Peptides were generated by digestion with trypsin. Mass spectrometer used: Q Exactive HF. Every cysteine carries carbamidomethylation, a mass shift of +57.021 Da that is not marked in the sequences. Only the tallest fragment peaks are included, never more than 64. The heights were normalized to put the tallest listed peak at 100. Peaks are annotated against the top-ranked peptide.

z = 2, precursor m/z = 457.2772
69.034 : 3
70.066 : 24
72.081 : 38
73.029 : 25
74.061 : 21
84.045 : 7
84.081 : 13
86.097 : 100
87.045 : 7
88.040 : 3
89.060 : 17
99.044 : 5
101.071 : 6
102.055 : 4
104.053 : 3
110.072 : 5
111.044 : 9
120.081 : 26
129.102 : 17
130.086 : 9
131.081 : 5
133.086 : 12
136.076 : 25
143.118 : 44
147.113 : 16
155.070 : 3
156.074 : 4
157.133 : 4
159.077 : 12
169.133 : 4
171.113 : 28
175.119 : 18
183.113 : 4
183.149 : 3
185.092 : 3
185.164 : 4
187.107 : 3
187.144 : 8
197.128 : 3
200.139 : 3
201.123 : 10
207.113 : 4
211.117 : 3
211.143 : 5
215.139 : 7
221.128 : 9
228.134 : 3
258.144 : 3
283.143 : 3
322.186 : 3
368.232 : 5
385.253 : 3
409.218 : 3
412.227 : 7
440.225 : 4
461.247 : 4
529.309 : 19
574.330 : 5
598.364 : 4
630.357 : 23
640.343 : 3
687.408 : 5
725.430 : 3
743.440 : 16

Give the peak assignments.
{"175.119": "y1 +R", "630.357": "y6", "743.440": "y7 +L", "171.113": "b2 +AV", "368.232": "y3-NH3", "228.134": "y4-NH3^2", "725.430": "y7-H2O", "143.118": "a2", "131.081": "internal-TG-CO", "159.077": "internal-TG", "183.149": "internal-PI-CO", "185.092": "internal-SP", "187.144": "internal-LT-CO", "197.128": "internal-LT-H2O", "211.143": "internal-PI", "215.139": "internal-LT", "70.066": "imm(P)", "72.081": "imm(V)", "74.061": "imm(T)", "86.097": "imm(L/I)"}

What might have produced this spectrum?
AVLTGSPIR
Est. probability: 99%

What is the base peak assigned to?
Identity of m/z 86.097: imm(L/I) - the immonium ion of leucine or isoleucine.